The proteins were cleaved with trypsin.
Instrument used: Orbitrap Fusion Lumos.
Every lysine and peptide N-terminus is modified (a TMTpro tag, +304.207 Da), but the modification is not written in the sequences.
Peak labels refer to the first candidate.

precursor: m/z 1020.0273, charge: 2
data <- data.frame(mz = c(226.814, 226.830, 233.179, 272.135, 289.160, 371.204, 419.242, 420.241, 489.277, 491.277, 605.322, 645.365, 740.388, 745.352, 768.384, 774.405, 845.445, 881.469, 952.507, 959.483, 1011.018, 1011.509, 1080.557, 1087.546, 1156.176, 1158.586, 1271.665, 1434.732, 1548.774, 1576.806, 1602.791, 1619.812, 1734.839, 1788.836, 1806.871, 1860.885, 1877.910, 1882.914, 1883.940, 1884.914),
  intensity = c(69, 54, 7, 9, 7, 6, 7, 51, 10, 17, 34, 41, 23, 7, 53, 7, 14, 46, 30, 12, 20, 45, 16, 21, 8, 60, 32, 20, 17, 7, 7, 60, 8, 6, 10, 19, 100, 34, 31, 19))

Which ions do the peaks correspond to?
289.160 is y2 +NR, 489.277 is y4 +TV, 645.365 is y6 +GV, 774.405 is y7 +E, 845.445 is y8 +A, 959.483 is y9 +N, 1087.546 is y10 +Q, 1158.586 is y11 +A, 1271.665 is y12 +I, 1434.732 is y13 +Y, 1548.774 is y14 +N, 1619.812 is y15 +A, 420.241 is b1 +D, 491.277 is b2 +A, 605.322 is b3 +N, 768.384 is b4 +Y, 881.469 is b5 +I, 952.507 is b6 +A, 1080.557 is b7 +Q, 272.135 is y2-NH3, 371.204 is y3-NH3, 1602.791 is y15-NH3, 740.388 is a4, 1011.018 is precursor-H2O++, 1011.509 is precursor-NH3++

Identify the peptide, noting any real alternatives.
DANYIAQNAEGVTVNR - 99%